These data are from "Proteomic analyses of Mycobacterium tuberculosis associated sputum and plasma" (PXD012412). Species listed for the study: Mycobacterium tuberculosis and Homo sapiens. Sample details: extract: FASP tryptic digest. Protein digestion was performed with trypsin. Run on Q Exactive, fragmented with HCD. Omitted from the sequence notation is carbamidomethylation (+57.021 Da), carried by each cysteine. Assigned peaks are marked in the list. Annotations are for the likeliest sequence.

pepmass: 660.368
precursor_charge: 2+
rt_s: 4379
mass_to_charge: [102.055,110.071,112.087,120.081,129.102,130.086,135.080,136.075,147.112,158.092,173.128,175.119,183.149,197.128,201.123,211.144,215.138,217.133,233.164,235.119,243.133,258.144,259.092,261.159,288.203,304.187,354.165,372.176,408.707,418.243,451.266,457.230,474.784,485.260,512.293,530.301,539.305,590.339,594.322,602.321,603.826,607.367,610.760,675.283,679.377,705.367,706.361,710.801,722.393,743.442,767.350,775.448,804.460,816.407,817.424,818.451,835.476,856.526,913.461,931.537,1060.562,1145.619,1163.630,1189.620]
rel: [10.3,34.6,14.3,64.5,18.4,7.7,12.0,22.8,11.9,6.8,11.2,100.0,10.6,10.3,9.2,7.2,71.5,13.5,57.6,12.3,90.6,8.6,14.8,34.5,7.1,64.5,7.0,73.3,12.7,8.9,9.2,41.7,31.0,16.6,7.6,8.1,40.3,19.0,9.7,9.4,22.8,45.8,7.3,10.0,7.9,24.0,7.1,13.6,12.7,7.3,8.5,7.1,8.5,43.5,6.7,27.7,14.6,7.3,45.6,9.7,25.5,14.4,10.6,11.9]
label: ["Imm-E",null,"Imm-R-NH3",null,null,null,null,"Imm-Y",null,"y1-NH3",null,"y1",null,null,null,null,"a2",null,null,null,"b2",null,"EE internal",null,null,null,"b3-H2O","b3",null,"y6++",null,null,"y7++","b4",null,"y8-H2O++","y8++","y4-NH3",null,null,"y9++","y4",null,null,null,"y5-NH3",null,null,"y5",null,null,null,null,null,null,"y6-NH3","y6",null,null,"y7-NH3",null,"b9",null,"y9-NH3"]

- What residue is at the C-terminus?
  R (arginine).

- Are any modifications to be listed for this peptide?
  No modification to report.

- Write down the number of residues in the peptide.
  Its length is 10 residues.

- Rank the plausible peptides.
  {"IEEILDYLRR": "99%"}

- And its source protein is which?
  Carbonic anhydrase 6 (CA6, P23280, Homo sapiens), residues 296 to 305.

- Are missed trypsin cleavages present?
  1; cleavage was missed after R9.

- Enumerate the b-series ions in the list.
  b2, b3, b4 and b9.

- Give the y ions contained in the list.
  y1, y4, y5, y6, y7, y8 and y9.